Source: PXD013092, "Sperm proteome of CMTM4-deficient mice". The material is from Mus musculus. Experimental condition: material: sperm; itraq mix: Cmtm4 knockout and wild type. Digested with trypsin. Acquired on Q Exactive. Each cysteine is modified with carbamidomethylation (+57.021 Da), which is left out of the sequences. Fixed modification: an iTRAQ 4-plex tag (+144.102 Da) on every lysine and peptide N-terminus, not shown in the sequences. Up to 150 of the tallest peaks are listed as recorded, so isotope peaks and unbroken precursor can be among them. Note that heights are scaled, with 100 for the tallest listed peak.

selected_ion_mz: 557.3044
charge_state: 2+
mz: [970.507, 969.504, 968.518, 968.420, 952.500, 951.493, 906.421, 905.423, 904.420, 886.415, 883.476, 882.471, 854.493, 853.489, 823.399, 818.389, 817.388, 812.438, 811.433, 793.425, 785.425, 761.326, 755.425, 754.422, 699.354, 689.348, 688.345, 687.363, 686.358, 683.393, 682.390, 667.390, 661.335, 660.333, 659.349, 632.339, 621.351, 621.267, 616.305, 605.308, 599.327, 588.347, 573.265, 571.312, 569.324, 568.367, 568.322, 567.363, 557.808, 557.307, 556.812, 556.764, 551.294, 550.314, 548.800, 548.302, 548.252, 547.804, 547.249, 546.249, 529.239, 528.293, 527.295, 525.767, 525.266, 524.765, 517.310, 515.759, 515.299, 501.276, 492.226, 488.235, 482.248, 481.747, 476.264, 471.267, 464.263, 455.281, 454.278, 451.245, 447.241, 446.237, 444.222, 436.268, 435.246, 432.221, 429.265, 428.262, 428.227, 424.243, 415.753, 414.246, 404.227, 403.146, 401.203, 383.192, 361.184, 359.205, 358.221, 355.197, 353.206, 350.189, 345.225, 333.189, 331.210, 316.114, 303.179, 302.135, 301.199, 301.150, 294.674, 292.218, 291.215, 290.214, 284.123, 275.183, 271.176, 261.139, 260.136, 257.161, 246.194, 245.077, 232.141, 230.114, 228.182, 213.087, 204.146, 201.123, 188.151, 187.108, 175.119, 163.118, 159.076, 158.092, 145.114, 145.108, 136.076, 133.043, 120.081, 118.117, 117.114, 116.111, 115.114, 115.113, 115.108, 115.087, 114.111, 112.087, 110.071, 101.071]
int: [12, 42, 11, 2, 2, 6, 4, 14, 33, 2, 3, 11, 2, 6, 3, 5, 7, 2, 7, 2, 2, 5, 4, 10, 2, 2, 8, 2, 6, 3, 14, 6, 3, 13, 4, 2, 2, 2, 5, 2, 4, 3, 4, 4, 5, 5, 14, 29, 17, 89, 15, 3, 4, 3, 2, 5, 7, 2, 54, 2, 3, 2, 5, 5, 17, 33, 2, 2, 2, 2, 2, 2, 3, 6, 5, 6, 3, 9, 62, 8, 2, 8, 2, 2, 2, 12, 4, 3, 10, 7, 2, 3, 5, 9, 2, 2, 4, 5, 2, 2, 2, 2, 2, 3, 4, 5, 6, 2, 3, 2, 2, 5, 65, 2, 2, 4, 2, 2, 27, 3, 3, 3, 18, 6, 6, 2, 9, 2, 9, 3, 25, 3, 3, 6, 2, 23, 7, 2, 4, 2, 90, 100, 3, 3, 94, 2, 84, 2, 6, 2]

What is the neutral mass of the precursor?
M = (m/z − 1.00728) × 2 = 1112.594 Da.

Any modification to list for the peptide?
Nope.

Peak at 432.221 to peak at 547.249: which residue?
The residue mass of aspartate (D) is 115.027, which matches the gap of 115.028.

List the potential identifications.
SAEDIYK (very high)

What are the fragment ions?
y1 (291.215), y2 (454.278), y3 (567.363), y4 (682.390), y5 (811.433), y6 (882.471), b1 (232.141), b2 (303.179), b3 (432.221), b4 (547.249), b5 (660.333), b6 (823.399), y2-H2O (436.268), y4-NH3 2+ (333.189), y5-H2O (793.425), b4-H2O (529.239), a1 (204.146), a2 (275.183), a3 (404.227), a5 (632.339), parent-H2O 2+ (548.302), parent 2+ (557.307), internal AED (316.114), imm(Y) (136.076), tag ion (145.108), reporter ion (114.111), reporter ion (115.108), reporter ion (115.113), reporter ion (115.114), reporter ion (116.111), reporter ion (117.114), reporter ion 13C (118.117), y1 13C (292.218), y2 13C (455.281), b4 13C (548.252), parent-H2O 2+ 13C (548.800), parent 2+ 13C (557.808), y3 13C (568.367), b5 13C (661.335), y4 13C (683.393), y5 13C (812.438), y6 13C (883.476)